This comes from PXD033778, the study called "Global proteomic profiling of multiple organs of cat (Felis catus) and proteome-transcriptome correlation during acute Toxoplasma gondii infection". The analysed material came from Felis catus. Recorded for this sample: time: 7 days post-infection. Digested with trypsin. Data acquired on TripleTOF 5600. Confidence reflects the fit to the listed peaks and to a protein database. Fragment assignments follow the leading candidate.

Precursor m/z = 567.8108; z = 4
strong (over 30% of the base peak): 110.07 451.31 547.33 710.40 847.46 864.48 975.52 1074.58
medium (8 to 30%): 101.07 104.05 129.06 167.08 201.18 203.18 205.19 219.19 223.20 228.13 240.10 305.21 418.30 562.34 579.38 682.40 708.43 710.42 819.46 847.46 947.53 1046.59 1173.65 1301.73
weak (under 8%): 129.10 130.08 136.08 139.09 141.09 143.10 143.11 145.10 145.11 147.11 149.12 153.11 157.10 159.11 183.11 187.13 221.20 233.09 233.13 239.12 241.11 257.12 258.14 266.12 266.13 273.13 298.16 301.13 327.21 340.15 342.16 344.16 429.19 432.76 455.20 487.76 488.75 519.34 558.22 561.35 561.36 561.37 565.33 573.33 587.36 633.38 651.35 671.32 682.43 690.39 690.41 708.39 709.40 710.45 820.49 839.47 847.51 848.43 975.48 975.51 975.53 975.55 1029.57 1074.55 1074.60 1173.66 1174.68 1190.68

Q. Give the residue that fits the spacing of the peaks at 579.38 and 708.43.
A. A gap of 129.05 fits glutamate (E), residue mass 129.04.

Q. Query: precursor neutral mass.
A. Applying (m/z − 1.00728) × 4 yields 2267.214 Da.

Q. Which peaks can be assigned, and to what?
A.
ion	m/z
y_1 +K[+304.2054]	451.31
y_2 +Q	579.38
y_3 +E	708.43
y_4 +M	839.47
b_1 +[+304.2054]-L	418.30
b_2 +E	547.33
b_3 +Y	710.40
b_4 +H	847.46
b_5 +Q	975.52
b_6 +V	1074.58
b_7 +V	1173.66
b_8 +Q	1301.73
y_2-H2O	561.36
y_2-NH3	562.34
y_3-H2O	690.41
a_2	519.34
a_3	682.40
a_4	819.46
a_6	1046.59
int. QV	228.13
int. QQ	257.12
int. YH-CO	273.13
int. YH	301.13
immonium M	104.05
immonium H	110.07
immonium Y	136.08
tag ion	305.21

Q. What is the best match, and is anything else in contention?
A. [+304.2054]-LEYHQVVQQMEQK[+304.2054] (99%)

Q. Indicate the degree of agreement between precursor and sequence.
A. Against the calculated m/z of 567.8121, the error is -2.3 ppm.

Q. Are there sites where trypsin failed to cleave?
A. No missed sites.